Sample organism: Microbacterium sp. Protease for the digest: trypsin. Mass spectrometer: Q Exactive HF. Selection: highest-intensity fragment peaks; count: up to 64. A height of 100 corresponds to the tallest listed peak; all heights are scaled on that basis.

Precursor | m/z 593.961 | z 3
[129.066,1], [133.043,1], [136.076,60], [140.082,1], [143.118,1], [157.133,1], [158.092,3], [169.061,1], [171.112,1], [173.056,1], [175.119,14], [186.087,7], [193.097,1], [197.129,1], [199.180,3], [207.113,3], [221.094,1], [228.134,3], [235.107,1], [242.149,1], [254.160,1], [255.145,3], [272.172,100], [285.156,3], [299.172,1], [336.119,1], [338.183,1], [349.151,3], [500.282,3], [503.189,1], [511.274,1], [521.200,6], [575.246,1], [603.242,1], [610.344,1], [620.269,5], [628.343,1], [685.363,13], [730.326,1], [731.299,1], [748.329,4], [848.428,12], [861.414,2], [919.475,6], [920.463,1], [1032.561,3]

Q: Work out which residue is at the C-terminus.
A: Arginine, i.e. R.

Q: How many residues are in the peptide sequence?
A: Its length is 16 residues.

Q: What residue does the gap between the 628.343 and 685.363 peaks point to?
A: A residue mass of 57.021, that of glycine (G), matches the observed gap of 57.020.

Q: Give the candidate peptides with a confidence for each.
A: DGYNAVQIAYGQIDPR (prob. 99%)

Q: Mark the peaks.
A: {"272.172": "y2", "136.076": "immonium Y", "175.119": "y1", "685.363": "y6", "848.428": "y7", "186.087": "int. NA", "521.200": "b5", "919.475": "y8", "620.269": "b6", "748.329": "b7", "349.151": "int. YNA", "255.145": "y2-NH3", "207.113": "int. AY-CO", "228.134": "int. VQ", "285.156": "int. NAV", "1032.561": "y9", "158.092": "y1-NH3", "500.282": "y4", "861.414": "b8", "299.172": "int. AVQ", "171.112": "int. AV", "235.107": "int. AY", "628.343": "y5", "336.119": "b3", "603.242": "b6-NH3", "731.299": "b7-NH3", "221.094": "int. GY", "503.189": "b5-H2O", "254.160": "y2-H2O", "193.097": "int. GY-CO", "242.149": "int. QI", "173.056": "b2", "143.118": "int. AV-CO", "730.326": "b7-H2O"}

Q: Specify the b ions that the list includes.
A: b2, b3, b5, b6, b7 and b8.

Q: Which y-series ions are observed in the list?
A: y1, y2, y4, y5, y6, y7, y8 and y9.

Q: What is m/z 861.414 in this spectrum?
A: m/z 861.414 is labelled b8, which refers to the first 8 residues (DGYNAVQI), charge 1+.

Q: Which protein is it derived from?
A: Large ribosomal subunit protein uL3 (rplC, A0AAJ5V914, Microbacterium maritypicum), residues 51 to 66.